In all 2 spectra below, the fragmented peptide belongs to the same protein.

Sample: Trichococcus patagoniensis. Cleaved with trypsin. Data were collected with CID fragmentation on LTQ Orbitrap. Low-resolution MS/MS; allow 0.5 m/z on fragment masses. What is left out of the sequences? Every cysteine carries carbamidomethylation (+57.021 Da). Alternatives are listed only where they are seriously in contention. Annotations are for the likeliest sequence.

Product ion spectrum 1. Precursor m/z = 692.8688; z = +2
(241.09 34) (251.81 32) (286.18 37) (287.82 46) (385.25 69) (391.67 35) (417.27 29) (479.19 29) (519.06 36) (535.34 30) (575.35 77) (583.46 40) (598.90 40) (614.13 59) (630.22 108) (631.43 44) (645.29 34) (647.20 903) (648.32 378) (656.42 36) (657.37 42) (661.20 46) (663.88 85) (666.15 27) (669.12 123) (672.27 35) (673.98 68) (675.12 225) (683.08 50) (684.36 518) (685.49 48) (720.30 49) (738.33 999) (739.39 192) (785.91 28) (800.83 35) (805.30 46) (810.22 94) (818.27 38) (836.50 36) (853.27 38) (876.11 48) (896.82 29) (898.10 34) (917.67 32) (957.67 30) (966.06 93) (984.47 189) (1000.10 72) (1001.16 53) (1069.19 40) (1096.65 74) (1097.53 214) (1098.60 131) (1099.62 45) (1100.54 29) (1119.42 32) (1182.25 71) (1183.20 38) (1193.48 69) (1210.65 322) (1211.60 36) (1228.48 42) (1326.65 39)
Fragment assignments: {"y5": 575.35, "y6 +Y": 738.33, "b2 +RE": 286.18, "b3 +V": 385.25, "b5 +FD": 647.20, "b6 +Y": 810.22, "b8 +SS": 984.47, "b9 +L": 1097.53, "b10 +I": 1210.65, "y7-NH3": 836.50, "b5-NH3": 630.22, "b10-NH3": 1193.48, "b5 13C": 648.32, "y6 13C": 739.39, "b9 13C": 1098.60}
Call: REVFDYSSLIR [high]

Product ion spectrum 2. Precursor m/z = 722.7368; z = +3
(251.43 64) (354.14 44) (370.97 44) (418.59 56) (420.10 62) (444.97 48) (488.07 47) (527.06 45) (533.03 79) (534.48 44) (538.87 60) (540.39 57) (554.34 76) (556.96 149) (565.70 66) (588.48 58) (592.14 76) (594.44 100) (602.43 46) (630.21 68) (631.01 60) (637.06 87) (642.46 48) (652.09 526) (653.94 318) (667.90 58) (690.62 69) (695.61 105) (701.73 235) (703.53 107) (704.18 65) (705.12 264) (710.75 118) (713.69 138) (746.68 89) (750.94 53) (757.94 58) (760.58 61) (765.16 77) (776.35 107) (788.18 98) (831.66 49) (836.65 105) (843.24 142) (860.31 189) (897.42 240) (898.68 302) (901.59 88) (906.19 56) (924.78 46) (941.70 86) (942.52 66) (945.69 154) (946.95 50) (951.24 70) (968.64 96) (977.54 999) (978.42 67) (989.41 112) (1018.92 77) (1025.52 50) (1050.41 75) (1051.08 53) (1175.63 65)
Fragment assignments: {"y8": 836.65, "y10 +VD": 1050.41, "y12^2 +KK": 653.94, "y18^2": 977.54, "y18^3": 652.09, "b8": 860.31, "b13^2": 701.73, "b14^2 +V": 750.94, "b17^2 +M[Oxidation]TV": 924.78, "y16-H2O^2": 897.42, "y18-H2O^2": 968.64}
Call: VIAAQYVDKKVDAVM[Oxidation]TVATK [high]

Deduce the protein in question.
Purine operon repressor PurR (C8U37_10353, A0A2T5IPD0).

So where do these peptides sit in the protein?
VIAAQYVDKKVDAVMTVATK (121-140), REVFDYSSLIR (241-251).

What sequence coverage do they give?
A total of 31 of 275 residues (11%).